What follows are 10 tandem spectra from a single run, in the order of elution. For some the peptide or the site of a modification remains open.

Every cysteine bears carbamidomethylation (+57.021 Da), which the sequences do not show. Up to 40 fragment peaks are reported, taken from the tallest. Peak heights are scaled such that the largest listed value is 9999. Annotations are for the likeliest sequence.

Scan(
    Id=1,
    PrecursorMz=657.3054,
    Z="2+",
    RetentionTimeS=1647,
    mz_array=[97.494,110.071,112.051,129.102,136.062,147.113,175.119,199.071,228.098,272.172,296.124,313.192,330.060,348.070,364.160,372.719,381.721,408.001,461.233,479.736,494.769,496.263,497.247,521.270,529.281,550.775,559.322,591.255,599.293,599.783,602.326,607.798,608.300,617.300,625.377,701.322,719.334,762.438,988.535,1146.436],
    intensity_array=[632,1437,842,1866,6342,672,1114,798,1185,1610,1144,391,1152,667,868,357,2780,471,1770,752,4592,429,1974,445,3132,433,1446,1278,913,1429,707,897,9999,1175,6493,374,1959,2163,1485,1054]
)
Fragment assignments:
mz,ion
110.071,immonium H
175.119,y1
228.098,b3-H3PO4
272.172,y2
313.192,y5(2+)
364.160,PEH internal
381.721,y6(2+)
494.769,y8(2+)
529.281,y9-H3PO4(2+)
591.255,b6-H3PO4
625.377,y5
762.438,y6
988.535,y8
Ranking:
* SAS(ph)PEHPQKPR - 98%

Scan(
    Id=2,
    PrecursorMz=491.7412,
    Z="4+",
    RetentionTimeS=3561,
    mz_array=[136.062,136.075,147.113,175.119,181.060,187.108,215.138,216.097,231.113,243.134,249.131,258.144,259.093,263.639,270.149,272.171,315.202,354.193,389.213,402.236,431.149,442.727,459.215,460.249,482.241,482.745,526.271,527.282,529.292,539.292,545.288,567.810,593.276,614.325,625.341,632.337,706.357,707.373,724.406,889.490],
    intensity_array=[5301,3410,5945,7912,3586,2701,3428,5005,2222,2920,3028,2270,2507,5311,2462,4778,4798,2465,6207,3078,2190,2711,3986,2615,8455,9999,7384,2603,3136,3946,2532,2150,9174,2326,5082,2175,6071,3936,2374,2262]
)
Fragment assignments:
mz,ion
147.113,y1
216.097,b2
270.149,y5(2+)
315.202,y3
354.193,y7(2+)
402.236,y4
529.292,y11-H3PO4(2+)
539.292,y5
889.490,y9-H3PO4
Ranking:
* SQQQLHSPALS(ph)PAHSPAK - 80%
* SQQQLHS(ph)PALSPAHSPAK - 5%

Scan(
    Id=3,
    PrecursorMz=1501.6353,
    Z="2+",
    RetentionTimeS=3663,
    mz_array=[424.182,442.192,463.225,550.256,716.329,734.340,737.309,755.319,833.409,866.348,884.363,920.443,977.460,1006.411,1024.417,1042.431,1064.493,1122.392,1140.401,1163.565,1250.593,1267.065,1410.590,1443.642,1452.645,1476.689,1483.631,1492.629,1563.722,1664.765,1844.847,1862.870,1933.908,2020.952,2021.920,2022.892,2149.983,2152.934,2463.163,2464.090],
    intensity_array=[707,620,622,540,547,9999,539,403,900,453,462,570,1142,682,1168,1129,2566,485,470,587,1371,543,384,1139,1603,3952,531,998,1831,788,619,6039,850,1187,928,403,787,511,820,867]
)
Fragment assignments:
mz,ion
442.192,b4-H3PO4
463.225,y5
550.256,y6
716.329,y8-H2O
734.340,y8
755.319,b7-H3PO4
833.409,y9
884.363,b8-H3PO4
920.443,y10
977.460,y11
1042.431,b10-H3PO4
1064.493,y12
1122.392,b10-H2O
1140.401,b10
1163.565,y13
1250.593,y14
1452.645,prec-H3PO4(2+)
1476.689,y16
1492.629,prec-H2O(2+)
1563.722,y17
1664.765,y18
1844.847,y20-H2O
1862.870,y20
1933.908,y21
2020.952,y22
2149.983,y23
Ranking:
* EDKS(ph)PSEESAPTTSPESVSGSVPSSGSSGR - 85%
* EDKSPS(ph)EESAPTTSPESVSGSVPSSGSSGR - 10%

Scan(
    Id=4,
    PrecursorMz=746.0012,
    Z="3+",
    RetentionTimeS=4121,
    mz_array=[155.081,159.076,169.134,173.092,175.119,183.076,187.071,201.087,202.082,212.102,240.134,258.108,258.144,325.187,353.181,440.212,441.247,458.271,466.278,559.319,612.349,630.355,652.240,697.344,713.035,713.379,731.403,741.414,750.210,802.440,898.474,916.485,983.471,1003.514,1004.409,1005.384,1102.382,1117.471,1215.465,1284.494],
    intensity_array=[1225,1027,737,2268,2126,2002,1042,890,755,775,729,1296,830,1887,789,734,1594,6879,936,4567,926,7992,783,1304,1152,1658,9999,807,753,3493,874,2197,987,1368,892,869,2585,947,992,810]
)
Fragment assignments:
mz,ion
173.092,a2
175.119,y1
183.076,b2-H2O
201.087,b2
202.082,SN internal
258.108,b3
353.181,b4-H2O
440.212,b5-H3PO4
441.247,y4-NH3
458.271,y4
559.319,y5
612.349,y6-H2O
630.355,y6
652.240,b12-NH3(2+)
731.403,y7
802.440,y8
898.474,y9-H2O
916.485,y9
1003.514,y10
1102.382,b10-H2O
1215.465,b11-H2O
Ranking:
* EAGLS(ph)QSHDDLSNATATPSVR - 50%
* EAGLSQS(ph)HDDLSNATATPSVR - 45%

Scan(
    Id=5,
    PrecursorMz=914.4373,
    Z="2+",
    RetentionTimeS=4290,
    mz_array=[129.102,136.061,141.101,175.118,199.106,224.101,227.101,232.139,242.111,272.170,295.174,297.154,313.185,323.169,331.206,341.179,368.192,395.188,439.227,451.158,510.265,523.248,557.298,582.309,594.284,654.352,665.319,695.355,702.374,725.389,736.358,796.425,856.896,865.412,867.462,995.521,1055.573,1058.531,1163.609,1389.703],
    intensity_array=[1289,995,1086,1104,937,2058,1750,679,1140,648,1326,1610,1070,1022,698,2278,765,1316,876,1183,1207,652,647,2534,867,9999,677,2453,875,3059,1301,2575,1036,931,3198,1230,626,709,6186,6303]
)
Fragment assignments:
mz,ion
175.118,y1
199.106,PE-CO internal
227.101,PE internal
232.139,y2
242.111,b3-H3PO4
297.154,PAQ internal
331.206,y3
341.179,b4-H3PO4
368.192,PAQA internal
395.188,PEPA internal
439.227,PAQAA internal
510.265,PAQAAA internal
523.248,PEPAQ internal
557.298,y5
582.309,y12(2+)
594.284,PEPAQA internal
654.352,y6
695.355,y14(2+)
725.389,y7
796.425,y8
867.462,y9
995.521,y10
1163.609,y12
1389.703,y14
Ranking:
* ATS(ph)VPEPAQAAAPPEVGR - 55%
* AT(ph)SVPEPAQAAAPPEVGR - 45%

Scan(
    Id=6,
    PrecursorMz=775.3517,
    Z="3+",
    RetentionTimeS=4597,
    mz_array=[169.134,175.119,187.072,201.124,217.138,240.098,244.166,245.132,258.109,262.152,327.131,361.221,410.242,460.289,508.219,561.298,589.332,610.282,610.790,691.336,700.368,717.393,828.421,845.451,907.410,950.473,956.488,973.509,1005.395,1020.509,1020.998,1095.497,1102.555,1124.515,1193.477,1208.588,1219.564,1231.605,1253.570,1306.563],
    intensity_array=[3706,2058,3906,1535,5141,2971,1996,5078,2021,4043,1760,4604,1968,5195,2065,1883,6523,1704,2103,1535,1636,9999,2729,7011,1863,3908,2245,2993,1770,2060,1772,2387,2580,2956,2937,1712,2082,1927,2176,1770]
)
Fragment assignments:
mz,ion
175.119,y1
187.072,b2
240.098,b3-H2O
258.109,b3
262.152,y2
327.131,b4-H3PO4
361.221,y3
460.289,y4
589.332,y5
700.368,y6-NH3
717.393,y6
828.421,y7-NH3
845.451,y7
950.473,y15(2+)
956.488,y8-NH3
973.509,y8
1020.509,y17-H3PO4(2+)
1102.555,y9
1124.515,b10-H3PO4
1231.605,y10
1253.570,b11-H3PO4
Ranking:
* GEAS(ph)PQRTWEEQQQEVVSR - 99%

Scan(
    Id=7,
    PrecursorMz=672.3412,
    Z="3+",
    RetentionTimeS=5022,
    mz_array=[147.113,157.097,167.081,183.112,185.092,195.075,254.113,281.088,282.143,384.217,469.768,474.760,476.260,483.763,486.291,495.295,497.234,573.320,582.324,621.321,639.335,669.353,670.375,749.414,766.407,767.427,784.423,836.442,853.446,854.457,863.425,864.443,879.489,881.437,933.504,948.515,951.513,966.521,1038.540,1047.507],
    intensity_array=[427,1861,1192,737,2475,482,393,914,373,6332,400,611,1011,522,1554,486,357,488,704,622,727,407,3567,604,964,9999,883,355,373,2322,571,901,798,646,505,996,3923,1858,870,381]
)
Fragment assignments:
mz,ion
147.113,y1
157.097,PS-CO internal
167.081,PS-H2O internal
183.112,b2-H3PO4
185.092,PS internal
281.088,b2
282.143,PSP internal
384.217,y7(2+)
476.260,y9(2+)
483.763,b10-H3PO4(2+)
486.291,y4
495.295,b5-H3PO4
573.320,y5
582.324,b6-H3PO4
621.321,PPSPLE internal
670.375,y6
749.414,y7-H2O
766.407,b8-H3PO4
767.427,y7
836.442,y8-H2O
854.457,y8
879.489,b9-H3PO4
933.504,y9-H2O
951.513,y9
966.521,b10-H3PO4
1038.540,y10
Ranking:
* LS(ph)PSKSPSLSPSPPSPLEK - 90%

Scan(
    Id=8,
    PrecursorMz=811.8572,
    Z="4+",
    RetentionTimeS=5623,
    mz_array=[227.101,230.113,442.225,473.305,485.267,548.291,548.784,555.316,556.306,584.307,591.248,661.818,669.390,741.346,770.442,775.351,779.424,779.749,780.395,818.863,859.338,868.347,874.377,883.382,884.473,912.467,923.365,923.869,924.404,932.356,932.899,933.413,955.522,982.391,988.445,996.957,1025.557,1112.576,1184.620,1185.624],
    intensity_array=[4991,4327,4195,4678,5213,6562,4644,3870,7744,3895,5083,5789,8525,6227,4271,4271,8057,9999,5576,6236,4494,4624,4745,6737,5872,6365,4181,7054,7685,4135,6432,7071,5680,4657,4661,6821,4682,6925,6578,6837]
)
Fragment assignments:
mz,ion
230.113,ATG internal
485.267,b5
548.291,b12-H2O(2+)
548.784,b12-NH3(2+)
556.306,b6
584.307,b13-NH3(2+)
669.390,b7
770.442,b8
859.338,y24(3+)
884.473,b9
932.356,y8-H3PO4
955.522,b10
1184.620,b13
1185.624,b13 isotope
Ranking:
* KAEGVALTNATGAVESTSQAGDRGS(ph)VSS(ph)YDR - 15%
* KAEGVALTNATGAVESTSQAGDRGS(ph)VS(ph)SYDR - 15%
* KAEGVALTNATGAVESTSQAGDRGSVS(ph)S(ph)YDR - 15%
* KAEGVALTNATGAVES(ph)TSQAGDRGSVSS(ph)YDR - 5%

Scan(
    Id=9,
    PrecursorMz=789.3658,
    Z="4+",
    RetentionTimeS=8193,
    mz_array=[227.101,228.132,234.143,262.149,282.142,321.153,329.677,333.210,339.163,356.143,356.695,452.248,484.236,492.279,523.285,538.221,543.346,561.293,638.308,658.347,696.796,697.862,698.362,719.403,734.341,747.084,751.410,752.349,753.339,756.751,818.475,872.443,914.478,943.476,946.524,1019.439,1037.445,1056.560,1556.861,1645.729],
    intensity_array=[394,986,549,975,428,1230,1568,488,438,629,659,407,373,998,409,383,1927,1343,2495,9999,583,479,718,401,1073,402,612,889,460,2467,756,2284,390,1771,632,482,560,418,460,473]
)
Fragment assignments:
mz,ion
227.101,PE internal
262.149,y2
329.677,y6(2+)
339.163,PGPS internal
356.143,PEE internal
452.248,PGPSL internal
484.236,PSLAD internal
523.285,PGPSLA internal
561.293,y5
658.347,y6
696.796,b13-NH3(2+)
697.862,y14(2+)
698.362,y14(2+) isotope
734.341,b7-NH3
753.339,b14-NH3(2+)
872.443,y8
943.476,y9
1037.445,b10-NH3
1056.560,y10
Ranking:
* ENGHVTISESPEELGT(ph)PGPSLADVPGLESR - 40%
* ENGHVTISES(ph)PEELGTPGPSLADVPGLESR - 35%
* ENGHVTIS(ph)ESPEELGTPGPSLADVPGLESR - 10%

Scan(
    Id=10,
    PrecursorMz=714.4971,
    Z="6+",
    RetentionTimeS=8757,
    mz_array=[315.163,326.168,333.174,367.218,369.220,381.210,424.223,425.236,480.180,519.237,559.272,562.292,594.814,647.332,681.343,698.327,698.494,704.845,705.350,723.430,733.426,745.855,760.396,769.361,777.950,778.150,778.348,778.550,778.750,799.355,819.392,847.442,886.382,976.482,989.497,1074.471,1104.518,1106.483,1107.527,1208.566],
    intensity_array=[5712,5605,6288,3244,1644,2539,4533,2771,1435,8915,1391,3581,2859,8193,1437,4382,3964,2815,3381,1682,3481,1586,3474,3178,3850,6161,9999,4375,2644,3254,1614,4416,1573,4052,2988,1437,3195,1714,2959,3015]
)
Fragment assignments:
mz,ion
315.163,y3-H2O
326.168,y9(3+)
333.174,y3
424.223,y8(2+)
425.236,PDLV internal
519.237,y5
562.292,PDLVH internal
594.814,b11(2+)
647.332,y6
704.845,y13(2+)
705.350,y13(2+) isotope
723.430,b7
769.361,y14(2+)
847.442,y8
976.482,y9
1107.527,y10
1208.566,y11
Ranking:
* VAKPDLVHQEAVDKEES(ph)YESSGEHESLTMESLKADEGK - 30%
* VAKPDLVHQEAVDKEESYES(ph)SGEHESLTMESLKADEGK - 30%
* VAKPDLVHQEAVDKEESYESS(ph)GEHESLTMESLKADEGK - 25%

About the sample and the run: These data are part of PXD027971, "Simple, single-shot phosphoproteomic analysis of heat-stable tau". Species in the dataset: Macaca mulatta and Rattus norvegicus. Experimental condition: material: dorsolateral prefrontal cortex; time: 25.3 years of age; age group: aged; extract: heat-stable fraction, TiO2 phosphopeptide enrichment. Proteins were digested with trypsin. Instrument for these spectra: Q Exactive.